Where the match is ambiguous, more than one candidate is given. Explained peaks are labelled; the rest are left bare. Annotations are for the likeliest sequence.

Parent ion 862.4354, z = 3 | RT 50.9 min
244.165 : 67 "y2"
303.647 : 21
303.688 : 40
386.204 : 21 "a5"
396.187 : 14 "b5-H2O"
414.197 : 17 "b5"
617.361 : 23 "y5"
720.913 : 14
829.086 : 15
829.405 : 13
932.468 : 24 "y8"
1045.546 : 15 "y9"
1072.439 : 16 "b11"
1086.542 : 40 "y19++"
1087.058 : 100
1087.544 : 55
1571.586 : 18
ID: TPSGAPSTDEEVLQKLAEDYPLPK [fairly high]
Elemental formula: C114H181N27O41
Precursor error: -2.5 ppm
Bonds covered: 6 of 23
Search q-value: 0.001

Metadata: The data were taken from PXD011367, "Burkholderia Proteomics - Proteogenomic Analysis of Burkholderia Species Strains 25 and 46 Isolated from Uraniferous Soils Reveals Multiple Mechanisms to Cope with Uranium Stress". Species sampled: Burkholderia sp. H5.7(2011). Recorded for this sample: strain: SRS-46; genome: SAMN08567954; material: cells; treatment: uranyl nitrate; dose: 1000 µM uranium; time: 1 day; medium: 4 M medium with 0.04% yeast extract. The protein sample was treated with trypsin for digestion. What were the spectra measured on? Q Exactive.